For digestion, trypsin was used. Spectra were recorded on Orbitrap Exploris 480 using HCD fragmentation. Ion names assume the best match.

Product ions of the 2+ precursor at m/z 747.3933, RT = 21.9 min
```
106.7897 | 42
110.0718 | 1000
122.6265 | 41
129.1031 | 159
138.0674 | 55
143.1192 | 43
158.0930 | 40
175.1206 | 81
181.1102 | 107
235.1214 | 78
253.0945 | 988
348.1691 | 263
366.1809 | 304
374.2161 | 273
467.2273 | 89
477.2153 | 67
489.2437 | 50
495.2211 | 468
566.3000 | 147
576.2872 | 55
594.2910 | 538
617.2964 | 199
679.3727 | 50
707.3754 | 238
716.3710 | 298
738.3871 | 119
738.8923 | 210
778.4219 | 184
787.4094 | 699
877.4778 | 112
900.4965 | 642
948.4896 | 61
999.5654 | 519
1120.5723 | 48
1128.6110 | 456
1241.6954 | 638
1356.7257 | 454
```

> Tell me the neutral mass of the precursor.
The expression (m/z − 1.00728) × 2 evaluates to 1492.772 Da.

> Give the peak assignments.
y1 +R (175.1206), y4 +AAG (374.2161), y5 +D (489.2437), y6 +Q (617.2964), y7 +V (716.3710), y8 +A (787.4094), y9 +I (900.4965), y10 +V (999.5654), y11 +E (1128.6110), y12 +L (1241.6954), y13 +D (1356.7257), b2 +HD (253.0945), b3 +L (366.1809), b4 +E (495.2211), b5 +V (594.2910), b6 +I (707.3754), b7 +A (778.4219), b8 +V (877.4778), b10 +QD (1120.5723), y1-17 (158.0930), b3-18 (348.1691), b4-18 (477.2153), b5-18 (576.2872), a4 (467.2273), a5 (566.3000), p-18^2 (738.3871), p-17^2 (738.8923), immonium H (110.0718)

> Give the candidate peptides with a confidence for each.
HDLEVIAVQDAAGR
Confidence: almost certain, 99%
Next best: none